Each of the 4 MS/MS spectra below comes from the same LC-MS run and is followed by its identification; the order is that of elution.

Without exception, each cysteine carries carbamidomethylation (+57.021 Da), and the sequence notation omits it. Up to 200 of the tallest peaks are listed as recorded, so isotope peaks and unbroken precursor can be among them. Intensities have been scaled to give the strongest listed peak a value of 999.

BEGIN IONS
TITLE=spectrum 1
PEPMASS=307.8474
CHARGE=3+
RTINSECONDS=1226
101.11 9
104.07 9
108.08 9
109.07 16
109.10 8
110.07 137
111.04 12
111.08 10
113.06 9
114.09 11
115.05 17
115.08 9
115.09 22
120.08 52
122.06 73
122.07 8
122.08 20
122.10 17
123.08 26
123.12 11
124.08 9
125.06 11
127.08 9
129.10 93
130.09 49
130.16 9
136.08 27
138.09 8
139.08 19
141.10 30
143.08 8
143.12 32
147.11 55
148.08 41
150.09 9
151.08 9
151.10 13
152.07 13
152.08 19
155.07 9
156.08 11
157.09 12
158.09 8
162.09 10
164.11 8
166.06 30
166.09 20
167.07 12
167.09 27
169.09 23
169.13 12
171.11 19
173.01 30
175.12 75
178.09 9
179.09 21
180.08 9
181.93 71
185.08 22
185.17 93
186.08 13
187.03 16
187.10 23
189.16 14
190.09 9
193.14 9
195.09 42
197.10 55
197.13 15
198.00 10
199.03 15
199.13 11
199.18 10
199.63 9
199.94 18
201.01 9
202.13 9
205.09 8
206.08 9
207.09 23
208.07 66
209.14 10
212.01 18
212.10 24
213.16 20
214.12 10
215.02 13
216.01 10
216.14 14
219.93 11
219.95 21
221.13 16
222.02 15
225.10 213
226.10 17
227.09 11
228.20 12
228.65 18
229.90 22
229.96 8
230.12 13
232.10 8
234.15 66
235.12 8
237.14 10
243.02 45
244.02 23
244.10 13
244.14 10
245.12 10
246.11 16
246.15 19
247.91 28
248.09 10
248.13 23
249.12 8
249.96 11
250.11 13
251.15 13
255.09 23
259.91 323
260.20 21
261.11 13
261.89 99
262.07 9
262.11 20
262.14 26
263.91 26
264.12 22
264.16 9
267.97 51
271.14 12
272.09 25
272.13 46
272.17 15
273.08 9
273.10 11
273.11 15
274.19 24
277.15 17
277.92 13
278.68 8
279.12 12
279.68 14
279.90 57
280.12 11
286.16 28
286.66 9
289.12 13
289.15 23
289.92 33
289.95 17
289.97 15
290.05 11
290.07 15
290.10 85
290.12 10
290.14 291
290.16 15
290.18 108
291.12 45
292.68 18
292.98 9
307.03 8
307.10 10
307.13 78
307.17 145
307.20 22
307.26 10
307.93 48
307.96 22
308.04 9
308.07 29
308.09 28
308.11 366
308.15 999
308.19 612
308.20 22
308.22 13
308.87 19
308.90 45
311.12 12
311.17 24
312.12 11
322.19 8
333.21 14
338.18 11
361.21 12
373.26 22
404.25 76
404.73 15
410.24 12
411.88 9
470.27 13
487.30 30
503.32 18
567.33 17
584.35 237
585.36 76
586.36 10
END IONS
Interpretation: LSHPNVVR (prob. 0.90)
Modified residues: none
Order not shown by the fragments: none
Explained peaks:
| m/z | ion |
|---|---|
| 110.07 | imm H |
| 111.08 | imm H isotope |
| 158.09 | y_1-17 |
| 175.12 | y_1 |
| 274.19 | y_2 |
| 292.68 | y_5(2+) |
| 338.18 | b_3 |
| 361.21 | y_6(2+) |
| 373.26 | y_3 |
| 404.73 | y_7(2+) |
| 470.27 | y_4-17 |
| 487.30 | y_4 |
| 567.33 | y_5-17 |
| 584.35 | y_5 |
| 585.36 | y_5 isotope |
| 586.36 | y_5 2nd isotope |

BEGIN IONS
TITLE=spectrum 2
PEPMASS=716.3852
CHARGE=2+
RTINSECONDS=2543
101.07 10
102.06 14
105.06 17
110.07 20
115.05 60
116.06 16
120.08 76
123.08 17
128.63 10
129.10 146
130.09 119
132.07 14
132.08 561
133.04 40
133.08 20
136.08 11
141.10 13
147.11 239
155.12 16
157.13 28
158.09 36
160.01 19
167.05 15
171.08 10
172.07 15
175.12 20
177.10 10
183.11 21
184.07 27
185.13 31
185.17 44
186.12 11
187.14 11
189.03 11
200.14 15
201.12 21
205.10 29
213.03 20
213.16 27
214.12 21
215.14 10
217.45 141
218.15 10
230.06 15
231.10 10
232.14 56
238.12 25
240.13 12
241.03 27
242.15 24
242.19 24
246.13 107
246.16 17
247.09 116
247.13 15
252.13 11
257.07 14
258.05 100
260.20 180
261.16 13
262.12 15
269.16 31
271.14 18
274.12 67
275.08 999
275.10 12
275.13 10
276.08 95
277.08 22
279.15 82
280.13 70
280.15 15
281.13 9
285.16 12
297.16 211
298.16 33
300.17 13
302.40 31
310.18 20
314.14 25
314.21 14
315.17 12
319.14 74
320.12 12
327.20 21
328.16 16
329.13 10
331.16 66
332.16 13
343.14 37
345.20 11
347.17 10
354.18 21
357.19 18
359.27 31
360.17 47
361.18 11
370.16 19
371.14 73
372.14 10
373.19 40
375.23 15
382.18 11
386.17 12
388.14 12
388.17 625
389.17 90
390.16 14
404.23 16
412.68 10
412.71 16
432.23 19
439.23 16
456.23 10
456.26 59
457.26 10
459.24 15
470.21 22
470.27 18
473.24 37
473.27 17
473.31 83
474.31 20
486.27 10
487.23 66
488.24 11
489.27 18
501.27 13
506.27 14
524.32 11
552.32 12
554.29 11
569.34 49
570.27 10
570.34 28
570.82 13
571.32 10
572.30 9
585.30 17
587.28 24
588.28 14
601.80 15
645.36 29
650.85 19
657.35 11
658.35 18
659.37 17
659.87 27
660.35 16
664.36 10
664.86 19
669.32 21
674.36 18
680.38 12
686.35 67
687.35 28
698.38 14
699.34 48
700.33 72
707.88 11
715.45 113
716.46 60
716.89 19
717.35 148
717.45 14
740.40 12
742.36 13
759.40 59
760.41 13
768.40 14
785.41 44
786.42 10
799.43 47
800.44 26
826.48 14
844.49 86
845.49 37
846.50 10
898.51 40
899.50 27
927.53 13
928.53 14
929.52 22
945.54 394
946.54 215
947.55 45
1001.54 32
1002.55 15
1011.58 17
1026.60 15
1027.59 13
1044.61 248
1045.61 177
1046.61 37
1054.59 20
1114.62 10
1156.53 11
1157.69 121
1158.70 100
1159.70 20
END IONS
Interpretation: NCLVTEK[GG]NVLK (prob. 0.99)
Modified residues: a diglycine remnant of ubiquitin on K7
Order not shown by the fragments: E6-K7
Explained peaks:
| m/z | ion |
|---|---|
| 102.06 | imm E |
| 129.10 | y_1-18 |
| 130.09 | y_1-17 |
| 133.04 | imm C(cam) |
| 147.11 | y_1 |
| 183.11 | internal-VT-18 |
| 185.17 | internal-LV-28 |
| 186.12 | internal-NV-28 |
| 201.12 | internal-VT |
| 213.16 | internal-LV |
| 214.12 | internal-NV |
| 231.10 | internal-TE |
| 242.19 | y_2-18 |
| 246.13 | internal-CL-28 |
| 247.09 | a_2 |
| 247.13 | internal-CL-28 isotope |
| 257.07 | b_2-18 |
| 258.05 | b_2-17 |
| 260.20 | y_2 |
| 274.12 | internal-CL |
| 275.08 | b_2 |
| 275.13 | internal-CL isotope |
| 276.08 | b_2 isotope |
| 314.21 | internal-LVT |
| 327.20 | internal-NVL |
| 357.19 | internal-K[GG]N |
| 359.27 | y_3 |
| 360.17 | a_3 |
| 361.18 | a_3 isotope |
| 370.16 | b_3-18 |
| 371.14 | b_3-17 |
| 372.14 | b_3-17 isotope |
| 373.19 | internal-CLV |
| 388.17 | b_3 |
| 389.17 | b_3 isotope |
| 456.26 | internal-K[GG]NV |
| 457.26 | internal-K[GG]NV isotope |
| 459.24 | a_4 |
| 470.21 | b_4-17 |
| 473.24 | internal-TEK[GG] |
| 473.27 | y_7(2+) |
| 473.31 | y_4 |
| 474.31 | y_4 isotope |
| 487.23 | b_4 |
| 488.24 | b_4 isotope |
| 569.34 | internal-K[GG]NVL |
| 570.27 | b_5-18 |
| 570.34 | internal-K[GG]NVL isotope |
| 572.30 | internal-VTEK[GG] |
| 585.30 | internal-EK[GG]NV |
| 587.28 | internal-TEK[GG]N |
| 650.85 | y_10-17(2+) |
| 659.37 | y_10(2+) |
| 659.87 | y_10(2+) isotope |
| 707.88 | parent-17(2+) |
| 826.48 | y_6-18 |
| 844.49 | y_6 |
| 845.49 | y_6 isotope |
| 927.53 | y_7-18 |
| 928.53 | y_7-18 isotope |
| 945.54 | y_7 |
| 946.54 | y_7 isotope |
| 947.55 | y_7 2nd isotope |
| 1026.60 | y_8-18 |
| 1044.61 | y_8 |
| 1045.61 | y_8 isotope |
| 1046.61 | y_8 2nd isotope |
| 1157.69 | y_9 |
| 1158.70 | y_9 isotope |
| 1159.70 | y_9 2nd isotope |

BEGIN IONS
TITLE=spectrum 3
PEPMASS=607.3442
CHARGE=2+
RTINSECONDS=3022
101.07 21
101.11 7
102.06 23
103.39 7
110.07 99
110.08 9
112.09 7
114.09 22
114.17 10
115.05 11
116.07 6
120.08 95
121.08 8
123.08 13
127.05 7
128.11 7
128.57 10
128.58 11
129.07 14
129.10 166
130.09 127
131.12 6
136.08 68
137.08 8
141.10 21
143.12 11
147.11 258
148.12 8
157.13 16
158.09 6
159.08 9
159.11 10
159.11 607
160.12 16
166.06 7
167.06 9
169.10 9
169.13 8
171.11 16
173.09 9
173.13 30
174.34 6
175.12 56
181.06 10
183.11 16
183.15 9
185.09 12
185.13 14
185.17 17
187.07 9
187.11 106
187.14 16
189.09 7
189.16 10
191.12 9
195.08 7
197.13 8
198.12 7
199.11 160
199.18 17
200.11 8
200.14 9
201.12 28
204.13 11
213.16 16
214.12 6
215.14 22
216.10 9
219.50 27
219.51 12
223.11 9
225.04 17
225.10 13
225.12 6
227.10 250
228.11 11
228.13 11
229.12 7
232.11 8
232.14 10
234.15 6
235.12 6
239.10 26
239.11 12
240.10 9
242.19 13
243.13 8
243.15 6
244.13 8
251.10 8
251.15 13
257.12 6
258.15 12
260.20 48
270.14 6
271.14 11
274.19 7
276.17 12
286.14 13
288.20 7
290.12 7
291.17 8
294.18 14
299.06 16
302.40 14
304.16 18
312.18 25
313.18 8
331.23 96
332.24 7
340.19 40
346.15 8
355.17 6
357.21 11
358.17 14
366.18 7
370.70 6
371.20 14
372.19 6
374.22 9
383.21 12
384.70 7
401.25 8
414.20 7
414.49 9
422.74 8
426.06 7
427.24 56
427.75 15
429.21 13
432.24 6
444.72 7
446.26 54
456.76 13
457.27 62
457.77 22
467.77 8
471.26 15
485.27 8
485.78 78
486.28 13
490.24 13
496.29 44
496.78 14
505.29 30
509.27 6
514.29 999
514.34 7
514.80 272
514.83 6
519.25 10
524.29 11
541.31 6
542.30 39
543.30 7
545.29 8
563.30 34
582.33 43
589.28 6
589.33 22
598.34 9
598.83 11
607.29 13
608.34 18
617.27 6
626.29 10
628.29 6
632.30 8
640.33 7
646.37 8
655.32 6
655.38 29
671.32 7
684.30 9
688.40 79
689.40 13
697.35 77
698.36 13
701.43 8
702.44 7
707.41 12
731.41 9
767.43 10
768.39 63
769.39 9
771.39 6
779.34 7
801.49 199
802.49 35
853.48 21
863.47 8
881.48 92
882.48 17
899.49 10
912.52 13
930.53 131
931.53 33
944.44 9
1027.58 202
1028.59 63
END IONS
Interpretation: SVPELK[GG]DALK (prob. 0.99)
Modified residues: a diglycine remnant of ubiquitin on K6
Order not shown by the fragments: S1-V2
Explained peaks:
| m/z | ion |
|---|---|
| 101.11 | imm K |
| 102.06 | imm E |
| 129.10 | y_1-18 |
| 130.09 | y_1-17 |
| 147.11 | y_1 |
| 148.12 | y_1 isotope |
| 157.13 | internal-AL-28 |
| 159.08 | internal-DA-28 |
| 159.11 | a_2 |
| 160.12 | a_2 isotope |
| 169.10 | b_2-18 |
| 169.13 | internal-VP-28 |
| 185.13 | internal-AL |
| 187.07 | internal-DA |
| 187.11 | b_2 |
| 197.13 | internal-VP |
| 199.11 | internal-PE-28 |
| 200.11 | internal-PE-28 isotope |
| 215.14 | internal-EL-28 |
| 225.12 | internal-EL-18 |
| 227.10 | internal-PE |
| 228.11 | internal-PE isotope |
| 242.19 | y_2-18 |
| 243.13 | internal-EL |
| 260.20 | y_2 |
| 331.23 | y_3 |
| 332.24 | y_3 isotope |
| 340.19 | internal-PEL |
| 358.17 | internal-K[GG]D |
| 401.25 | y_6(2+) |
| 429.21 | internal-K[GG]DA |
| 446.26 | y_4 |
| 456.76 | y_7-18(2+) |
| 471.26 | internal-LK[GG]D |
| 485.27 | internal-ELK[GG] |
| 505.29 | y_8-18(2+) |
| 514.29 | y_8(2+) |
| 514.80 | y_8(2+) isotope |
| 542.30 | internal-LK[GG]DA |
| 543.30 | internal-LK[GG]DA isotope |
| 582.33 | internal-PELK[GG] |
| 598.34 | parent-18(2+) |
| 598.83 | parent-17(2+) |
| 688.40 | y_5 |
| 689.40 | y_5 isotope |
| 697.35 | internal-PELK[GG]D |
| 698.36 | internal-PELK[GG]D isotope |
| 768.39 | internal-PELK[GG]DA |
| 769.39 | internal-PELK[GG]DA isotope |
| 801.49 | y_6 |
| 802.49 | y_6 isotope |
| 912.52 | y_7-18 |
| 930.53 | y_7 |
| 931.53 | y_7 isotope |
| 1027.58 | y_8 |
| 1028.59 | y_8 isotope |

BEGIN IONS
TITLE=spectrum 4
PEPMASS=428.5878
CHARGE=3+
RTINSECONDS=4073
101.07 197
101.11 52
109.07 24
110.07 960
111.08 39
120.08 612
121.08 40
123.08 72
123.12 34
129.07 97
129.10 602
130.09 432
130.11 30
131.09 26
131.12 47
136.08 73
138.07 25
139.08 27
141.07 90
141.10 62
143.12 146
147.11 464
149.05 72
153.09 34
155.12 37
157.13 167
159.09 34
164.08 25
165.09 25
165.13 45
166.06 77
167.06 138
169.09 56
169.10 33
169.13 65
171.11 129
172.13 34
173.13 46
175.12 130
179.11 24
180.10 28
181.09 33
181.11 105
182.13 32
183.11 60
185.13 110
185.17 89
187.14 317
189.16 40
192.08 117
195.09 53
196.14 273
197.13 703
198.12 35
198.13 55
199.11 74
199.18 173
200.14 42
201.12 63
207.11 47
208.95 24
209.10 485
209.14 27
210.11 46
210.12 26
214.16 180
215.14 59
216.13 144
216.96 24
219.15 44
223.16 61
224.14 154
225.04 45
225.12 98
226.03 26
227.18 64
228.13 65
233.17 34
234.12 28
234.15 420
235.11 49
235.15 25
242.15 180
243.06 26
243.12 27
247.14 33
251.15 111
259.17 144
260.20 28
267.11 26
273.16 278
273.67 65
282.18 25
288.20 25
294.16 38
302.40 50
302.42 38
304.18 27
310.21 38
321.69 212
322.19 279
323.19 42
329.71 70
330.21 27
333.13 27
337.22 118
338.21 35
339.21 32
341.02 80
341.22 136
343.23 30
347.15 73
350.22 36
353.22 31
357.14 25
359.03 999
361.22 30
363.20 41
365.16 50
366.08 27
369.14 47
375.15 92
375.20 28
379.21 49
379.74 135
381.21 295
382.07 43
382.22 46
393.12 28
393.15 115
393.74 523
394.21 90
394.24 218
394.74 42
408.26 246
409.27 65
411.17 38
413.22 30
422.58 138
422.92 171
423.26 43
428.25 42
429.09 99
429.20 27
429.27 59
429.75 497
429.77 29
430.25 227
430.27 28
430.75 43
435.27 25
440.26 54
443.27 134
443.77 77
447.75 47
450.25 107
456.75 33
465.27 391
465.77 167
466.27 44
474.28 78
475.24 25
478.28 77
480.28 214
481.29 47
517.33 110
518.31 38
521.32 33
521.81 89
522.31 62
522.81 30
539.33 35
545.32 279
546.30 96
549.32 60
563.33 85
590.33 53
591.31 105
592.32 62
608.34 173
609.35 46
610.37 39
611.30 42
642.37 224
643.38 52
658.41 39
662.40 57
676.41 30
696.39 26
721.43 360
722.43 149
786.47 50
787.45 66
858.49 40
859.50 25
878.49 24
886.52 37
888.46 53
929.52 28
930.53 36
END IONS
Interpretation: QLIAHLQVFSK (prob. 0.99)
Modified residues: none
Order not shown by the fragments: Q1-L2
Explained peaks:
| m/z | ion |
|---|---|
| 101.07 | a_1 |
| 101.11 | imm K |
| 110.07 | imm H |
| 111.08 | imm H isotope |
| 120.08 | imm F |
| 121.08 | imm F isotope |
| 129.10 | y_1-18 |
| 130.09 | y_1-17 |
| 130.11 | y_1-18 isotope |
| 131.09 | y_1-17 isotope |
| 147.11 | y_1 |
| 157.13 | internal-IA-28 |
| 181.11 | internal-AH-28 |
| 185.13 | internal-IA |
| 199.18 | internal-LI-28 |
| 200.14 | internal-QV-28 |
| 207.11 | internal-FS-28 |
| 209.10 | internal-AH |
| 210.11 | internal-AH isotope |
| 214.16 | a_2 |
| 216.13 | y_2-18 |
| 219.15 | internal-VF-28 |
| 223.16 | internal-HL-28 |
| 224.14 | b_2-18 |
| 225.12 | b_2-17 |
| 227.18 | internal-LI |
| 228.13 | internal-QV |
| 234.15 | y_2 |
| 235.11 | internal-FS |
| 235.15 | y_2 isotope |
| 242.15 | b_2 |
| 247.14 | internal-VF |
| 251.15 | internal-HL |
| 273.16 | b_5-18(2+) |
| 273.67 | b_5-18(2+) isotope |
| 322.19 | internal-IAH |
| 323.19 | internal-IAH isotope |
| 329.71 | b_6-18(2+) |
| 330.21 | b_6-18(2+) isotope |
| 337.22 | b_3-18 |
| 338.21 | b_3-17 |
| 341.22 | internal-LQV |
| 361.22 | y_6(2+) |
| 363.20 | y_3-18 |
| 375.20 | internal-QVF |
| 379.21 | internal-HLQ |
| 381.21 | y_3 |
| 382.22 | y_3 isotope |
| 393.74 | b_7-18(2+) |
| 394.24 | b_7-18(2+) isotope |
| 394.74 | b_7-18(2+) 2nd isotope |
| 408.26 | b_4-18 |
| 409.27 | b_4-18 isotope |
| 422.58 | parent-18(3+) |
| 422.92 | parent-18(3+) isotope |
| 423.26 | parent-18(3+) 2nd isotope |
| 435.27 | internal-LIAH |
| 443.27 | b_8-18(2+) |
| 443.77 | b_8-18(2+) isotope |
| 450.25 | internal-AHLQ |
| 456.75 | y_8-17(2+) |
| 465.27 | y_8(2+) |
| 465.77 | y_8(2+) isotope |
| 466.27 | y_8(2+) 2nd isotope |
| 478.28 | internal-HLQV |
| 480.28 | y_4 |
| 481.29 | y_4 isotope |
| 521.81 | y_9(2+) |
| 522.31 | y_9(2+) isotope |
| 522.81 | y_9(2+) 2nd isotope |
| 545.32 | b_5-18 |
| 546.30 | b_5-17 |
| 563.33 | b_5 |
| 590.33 | y_5-18 |
| 591.31 | y_5-17 |
| 592.32 | y_5-17 isotope |
| 608.34 | y_5 |
| 609.35 | y_5 isotope |
| 642.37 | parent(2+) |
| 658.41 | b_6-18 |
| 676.41 | b_6 |
| 721.43 | y_6 |
| 722.43 | y_6 isotope |
| 786.47 | b_7-18 |
| 787.45 | b_7-17 |
| 858.49 | y_7 |
| 859.50 | y_7 isotope |
| 886.52 | b_8-17 |
| 929.52 | y_8 |

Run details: The sample was taken from Homo sapiens. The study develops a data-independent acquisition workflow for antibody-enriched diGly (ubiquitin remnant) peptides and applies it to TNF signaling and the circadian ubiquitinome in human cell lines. Conditions of this sample: strain: U2OS; material: cells; treatment: MG132 (proteasome inhibitor); dose: 10 µM; time: 4 h; medium: DMEM with 10% fetal bovine serum; extract: diGly (K-ε-GG) antibody enrichment; fraction: pool P2. The digest was prepared with trypsin. Run on Q Exactive, fragmented with HCD.